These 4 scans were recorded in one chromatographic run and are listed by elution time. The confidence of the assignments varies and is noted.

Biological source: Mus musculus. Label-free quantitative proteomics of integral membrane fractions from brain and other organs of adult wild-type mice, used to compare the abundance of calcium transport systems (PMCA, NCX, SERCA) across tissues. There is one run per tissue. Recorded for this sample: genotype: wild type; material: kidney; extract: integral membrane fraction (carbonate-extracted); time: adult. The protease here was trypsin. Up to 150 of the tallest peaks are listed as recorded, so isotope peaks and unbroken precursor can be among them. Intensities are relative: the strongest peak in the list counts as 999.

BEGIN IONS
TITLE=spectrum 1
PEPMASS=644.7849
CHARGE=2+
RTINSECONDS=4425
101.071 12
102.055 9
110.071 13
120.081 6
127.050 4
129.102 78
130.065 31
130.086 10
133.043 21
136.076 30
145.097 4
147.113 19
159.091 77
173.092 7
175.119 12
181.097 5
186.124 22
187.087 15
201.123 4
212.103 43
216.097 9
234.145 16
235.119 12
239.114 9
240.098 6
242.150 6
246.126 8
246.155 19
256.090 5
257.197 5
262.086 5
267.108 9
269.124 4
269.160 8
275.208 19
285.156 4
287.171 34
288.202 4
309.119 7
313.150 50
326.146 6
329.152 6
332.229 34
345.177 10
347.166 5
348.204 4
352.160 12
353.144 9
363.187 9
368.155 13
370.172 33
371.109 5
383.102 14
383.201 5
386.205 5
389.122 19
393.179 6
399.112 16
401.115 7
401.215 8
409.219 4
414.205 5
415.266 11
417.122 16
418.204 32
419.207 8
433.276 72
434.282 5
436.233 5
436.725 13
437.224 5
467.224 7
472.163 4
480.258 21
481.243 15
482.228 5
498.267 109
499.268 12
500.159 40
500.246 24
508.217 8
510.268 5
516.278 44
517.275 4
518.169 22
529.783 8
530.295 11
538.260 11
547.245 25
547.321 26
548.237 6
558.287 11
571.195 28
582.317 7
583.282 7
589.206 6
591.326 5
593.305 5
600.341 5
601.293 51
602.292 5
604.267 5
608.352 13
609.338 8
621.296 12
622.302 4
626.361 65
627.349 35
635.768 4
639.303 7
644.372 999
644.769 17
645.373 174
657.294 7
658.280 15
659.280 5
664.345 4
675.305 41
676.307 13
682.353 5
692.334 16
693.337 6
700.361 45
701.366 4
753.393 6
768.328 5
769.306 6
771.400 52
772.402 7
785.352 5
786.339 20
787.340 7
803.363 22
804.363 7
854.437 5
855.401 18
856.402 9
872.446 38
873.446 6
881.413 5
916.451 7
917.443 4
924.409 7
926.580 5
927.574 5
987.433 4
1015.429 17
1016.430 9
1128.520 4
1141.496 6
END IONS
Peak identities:
m/z 147.113: y1 +K
m/z 234.145: y2 +S
m/z 363.187: y3 +E
m/z 500.246: y4 +H
m/z 601.293: y5 +T
m/z 700.361: y6 +V
m/z 771.400: y7 +A
m/z 386.205: y7^2
m/z 872.446: y8 +T
m/z 436.725: y8^2
m/z 417.122: b3 +C[Pyro-carbamidomethyl]SW
m/z 518.169: b4 +T
m/z 589.206: b5 +A
m/z 129.102: y1-18
m/z 130.086: y1-17
m/z 345.177: y3-18
m/z 583.282: y5-18
m/z 682.353: y6-18
m/z 753.393: y7-18
m/z 854.437: y8-18
m/z 399.112: b3-18
m/z 500.159: b4-18
m/z 571.195: b5-18
m/z 368.155: internal THE
m/z 409.219: internal AVTH
m/z 467.224: internal VTHE
m/z 102.055: immonium E
m/z 110.071: immonium H
m/z 159.091: immonium W
m/z 437.224: y8^2 13C
m/z 602.292: y5 13C
m/z 701.366: y6 13C
m/z 772.402: y7 13C
m/z 873.446: y8 13C
Sequence: C[Pyro-carbamidomethyl]SWTAVTHESK
How sure: favoured, 70%
Also possible: something unlisted, outside chance, 30%

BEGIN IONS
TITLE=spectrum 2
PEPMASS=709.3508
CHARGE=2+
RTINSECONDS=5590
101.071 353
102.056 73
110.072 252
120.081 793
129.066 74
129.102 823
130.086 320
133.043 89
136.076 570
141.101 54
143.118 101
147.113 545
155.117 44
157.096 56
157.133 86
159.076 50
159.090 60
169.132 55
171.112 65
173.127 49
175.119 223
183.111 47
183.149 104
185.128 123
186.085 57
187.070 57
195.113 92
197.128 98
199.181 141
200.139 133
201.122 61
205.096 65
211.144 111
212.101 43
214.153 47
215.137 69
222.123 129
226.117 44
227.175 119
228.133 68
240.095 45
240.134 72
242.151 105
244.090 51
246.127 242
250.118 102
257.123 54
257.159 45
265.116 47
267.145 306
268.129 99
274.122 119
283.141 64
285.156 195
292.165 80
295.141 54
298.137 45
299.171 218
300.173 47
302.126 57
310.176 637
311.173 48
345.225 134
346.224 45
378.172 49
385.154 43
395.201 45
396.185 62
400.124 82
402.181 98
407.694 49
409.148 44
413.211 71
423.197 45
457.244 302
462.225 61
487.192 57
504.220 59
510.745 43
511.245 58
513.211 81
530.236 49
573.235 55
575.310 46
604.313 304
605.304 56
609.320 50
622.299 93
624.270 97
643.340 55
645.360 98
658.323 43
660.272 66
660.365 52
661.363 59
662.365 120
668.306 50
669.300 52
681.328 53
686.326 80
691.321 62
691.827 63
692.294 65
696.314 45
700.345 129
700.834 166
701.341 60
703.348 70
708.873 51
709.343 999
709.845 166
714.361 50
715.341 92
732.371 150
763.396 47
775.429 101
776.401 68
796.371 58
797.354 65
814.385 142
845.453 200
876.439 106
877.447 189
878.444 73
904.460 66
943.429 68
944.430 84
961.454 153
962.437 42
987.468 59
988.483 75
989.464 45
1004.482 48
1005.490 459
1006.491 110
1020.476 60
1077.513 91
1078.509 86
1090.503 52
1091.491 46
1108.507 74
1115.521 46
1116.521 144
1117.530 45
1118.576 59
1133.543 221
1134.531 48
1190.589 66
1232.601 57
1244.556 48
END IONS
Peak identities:
m/z 147.113: y1 +K
m/z 310.176: y2 +Y
m/z 457.244: y3 +F
m/z 604.313: y4 +F
m/z 732.371: y5 +Q
m/z 845.453: y6 +L
m/z 1005.490: y7 +C[Carbamidomethyl]
m/z 1133.543: y8 +Q
m/z 157.096: b1 +[Formyl]-K
m/z 285.156: b2 +Q
m/z 413.211: b3 +Q
m/z 686.326: b5 +C[Carbamidomethyl]L
m/z 814.385: b6 +Q
m/z 407.694: b6^2
m/z 961.454: b7 +F
m/z 130.086: y1-17
m/z 292.165: y2-18
m/z 715.341: y5-17
m/z 1116.521: y8-17
m/z 267.145: b2-18
m/z 268.129: b2-17
m/z 395.201: b3-18
m/z 396.185: b3-17
m/z 669.300: b5-17
m/z 796.371: b6-18
m/z 797.354: b6-17
m/z 944.430: b7-17
m/z 1090.503: b8-18
m/z 1091.491: b8-17
m/z 129.102: a1
m/z 257.159: a2
m/z 700.345: parent-18^2
m/z 700.834: parent-17^2
m/z 214.153: internal LQ-28
m/z 242.151: internal LQ
m/z 246.127: internal C[Carbamidomethyl]L-28
m/z 257.123: internal QQ
m/z 274.122: internal C[Carbamidomethyl]L
m/z 295.141: internal FF
m/z 402.181: internal QC[Carbamidomethyl]L
m/z 530.236: internal QQC[Carbamidomethyl]L
m/z 101.071: immonium Q
m/z 120.081: immonium F
m/z 133.043: immonium C(cam)
m/z 136.076: immonium Y
m/z 701.341: parent-17^2 13C
m/z 1006.491: y7 13C
m/z 1117.530: y8-17 13C
Sequence: [Formyl]-KQQC[Carbamidomethyl]LQFFYK
How sure: probable, 85%
Also possible: something unlisted, outside chance, 15%
Intensity explained: 51%

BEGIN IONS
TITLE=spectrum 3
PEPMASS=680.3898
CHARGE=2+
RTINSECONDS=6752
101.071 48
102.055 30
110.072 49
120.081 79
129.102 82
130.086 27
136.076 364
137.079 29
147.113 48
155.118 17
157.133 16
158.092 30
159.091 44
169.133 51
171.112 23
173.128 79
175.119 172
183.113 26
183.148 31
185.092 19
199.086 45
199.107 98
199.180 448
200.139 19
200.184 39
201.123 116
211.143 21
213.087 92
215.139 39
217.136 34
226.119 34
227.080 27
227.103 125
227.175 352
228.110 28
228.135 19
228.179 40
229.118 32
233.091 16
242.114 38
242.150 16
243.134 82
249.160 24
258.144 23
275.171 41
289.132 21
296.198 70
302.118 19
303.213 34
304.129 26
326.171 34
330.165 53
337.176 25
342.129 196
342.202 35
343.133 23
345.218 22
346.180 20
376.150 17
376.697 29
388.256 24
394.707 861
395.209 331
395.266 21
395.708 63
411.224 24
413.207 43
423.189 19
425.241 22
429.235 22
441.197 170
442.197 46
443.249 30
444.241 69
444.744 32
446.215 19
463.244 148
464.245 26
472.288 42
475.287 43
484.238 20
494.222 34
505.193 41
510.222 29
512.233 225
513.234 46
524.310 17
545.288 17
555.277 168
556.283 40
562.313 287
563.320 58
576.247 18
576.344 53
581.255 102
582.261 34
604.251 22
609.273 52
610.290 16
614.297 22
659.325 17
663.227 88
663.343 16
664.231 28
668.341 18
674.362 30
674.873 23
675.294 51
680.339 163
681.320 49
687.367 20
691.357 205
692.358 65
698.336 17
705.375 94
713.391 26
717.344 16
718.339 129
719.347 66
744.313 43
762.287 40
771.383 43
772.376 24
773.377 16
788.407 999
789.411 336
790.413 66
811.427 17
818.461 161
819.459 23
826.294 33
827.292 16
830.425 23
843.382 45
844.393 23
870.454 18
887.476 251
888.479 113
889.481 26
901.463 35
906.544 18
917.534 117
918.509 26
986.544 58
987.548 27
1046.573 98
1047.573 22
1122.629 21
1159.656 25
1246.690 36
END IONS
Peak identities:
m/z 147.113: y1 +K
m/z 275.171: y2 +Q
m/z 388.256: y3 +L
m/z 475.287: y4 +S
m/z 705.375: y6 +Q[Deamidated]T
m/z 818.461: y7 +L
m/z 917.534: y8 +V
m/z 1046.573: y9 +E
m/z 1159.656: y10 +I
m/z 1246.690: y11 +S
m/z 201.123: b2 +LS
m/z 443.249: b4 +IE
m/z 129.102: y1-18
m/z 130.086: y1-17
m/z 258.144: y2-17
m/z 687.367: y6-18
m/z 183.113: b2-18
m/z 296.198: b3-18
m/z 425.241: b4-18
m/z 524.310: b5-18
m/z 173.128: a2
m/z 101.071: immonium Q
m/z 102.055: immonium E
m/z 819.459: y7 13C
m/z 1047.573: y9 13C
Sequence: LSIEVLQ[Deamidated]TSLQK
How sure: probable, 90%
Intensity explained: 12%

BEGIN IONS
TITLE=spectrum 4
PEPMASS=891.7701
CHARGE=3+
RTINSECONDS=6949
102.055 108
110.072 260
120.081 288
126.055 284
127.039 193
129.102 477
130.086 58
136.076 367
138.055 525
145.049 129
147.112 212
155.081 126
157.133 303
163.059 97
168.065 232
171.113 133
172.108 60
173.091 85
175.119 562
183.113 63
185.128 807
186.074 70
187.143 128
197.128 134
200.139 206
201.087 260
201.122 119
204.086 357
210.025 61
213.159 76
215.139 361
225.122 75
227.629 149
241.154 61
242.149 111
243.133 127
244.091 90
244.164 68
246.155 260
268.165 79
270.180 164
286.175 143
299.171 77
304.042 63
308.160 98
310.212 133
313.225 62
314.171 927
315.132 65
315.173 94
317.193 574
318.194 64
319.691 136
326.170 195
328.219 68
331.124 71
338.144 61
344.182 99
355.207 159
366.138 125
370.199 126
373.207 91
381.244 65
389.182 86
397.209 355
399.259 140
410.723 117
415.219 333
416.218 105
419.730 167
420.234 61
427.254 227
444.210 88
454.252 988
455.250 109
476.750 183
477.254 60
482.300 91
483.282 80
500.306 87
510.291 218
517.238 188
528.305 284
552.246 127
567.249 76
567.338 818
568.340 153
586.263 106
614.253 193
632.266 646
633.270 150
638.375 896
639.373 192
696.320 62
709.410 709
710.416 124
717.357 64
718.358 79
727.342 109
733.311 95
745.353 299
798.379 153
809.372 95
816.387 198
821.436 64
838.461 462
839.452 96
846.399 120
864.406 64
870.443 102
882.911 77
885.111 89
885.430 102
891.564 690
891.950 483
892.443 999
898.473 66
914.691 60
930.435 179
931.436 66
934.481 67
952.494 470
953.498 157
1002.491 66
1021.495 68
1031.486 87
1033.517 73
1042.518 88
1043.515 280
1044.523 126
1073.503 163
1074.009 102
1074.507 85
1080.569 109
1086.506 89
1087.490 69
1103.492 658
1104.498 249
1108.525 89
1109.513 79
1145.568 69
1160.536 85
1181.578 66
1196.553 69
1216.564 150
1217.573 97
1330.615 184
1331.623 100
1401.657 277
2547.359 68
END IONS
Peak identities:
m/z 175.119: y1 +R
m/z 246.155: y2 +A
m/z 317.193: y3 +A
m/z 454.252: y4 +H
m/z 227.629: y4^2
m/z 567.338: y5 +L
m/z 638.375: y6 +A
m/z 319.691: y6^2
m/z 709.410: y7 +A
m/z 355.207: y7^2
m/z 838.461: y8 +E
m/z 419.730: y8^2
m/z 952.494: y9 +N
m/z 476.750: y9^2
m/z 1103.492: y10 +C[Trioxidation]
m/z 552.246: y10^2
m/z 1216.564: y11 +I
m/z 1330.615: y12 +N
m/z 1401.657: y13 +A
m/z 1073.503: y21^2
m/z 185.128: b2 +LA
m/z 314.171: b3 +E
m/z 427.254: b4 +L
m/z 528.305: b5 +T
m/z 821.436: y8-17
m/z 410.723: y8-18^2
m/z 934.481: y9-18
m/z 510.291: b5-18
m/z 898.473: b9-18
m/z 157.133: a2
m/z 286.175: a3
m/z 399.259: a4
m/z 500.306: a5
m/z 155.081: internal PG
m/z 173.091: internal AE-28
m/z 187.143: internal LT-28
m/z 197.128: internal LT-18
m/z 201.087: internal AE
m/z 215.139: internal LT
m/z 225.122: internal EL-18
m/z 243.133: internal EL
m/z 244.091: internal NE
m/z 299.171: internal IAN
m/z 315.132: internal NEA
m/z 326.170: internal ELT-18
m/z 331.124: internal SGAD
m/z 344.182: internal ELT
m/z 389.182: internal PGFS
m/z 415.219: internal AELT
m/z 517.238: internal PGFSGA
m/z 102.055: immonium E
m/z 110.072: immonium H
m/z 120.081: immonium F
m/z 315.173: b3 13C
m/z 318.194: y3 13C
m/z 420.234: y8^2 13C
m/z 477.254: y9^2 13C
m/z 568.340: y5 13C
m/z 639.373: y6 13C
m/z 710.416: y7 13C
m/z 953.498: y9 13C
m/z 1074.009: y21^2 13C
m/z 1074.507: y21^2 13C2
m/z 1104.498: y10 13C
m/z 1217.573: y11 13C
m/z 1331.623: y12 13C
Sequence: LAELTPGFSGADIANIC[Trioxidation]NEAALHAAR
How sure: probable, 90%
Intensity explained: 56%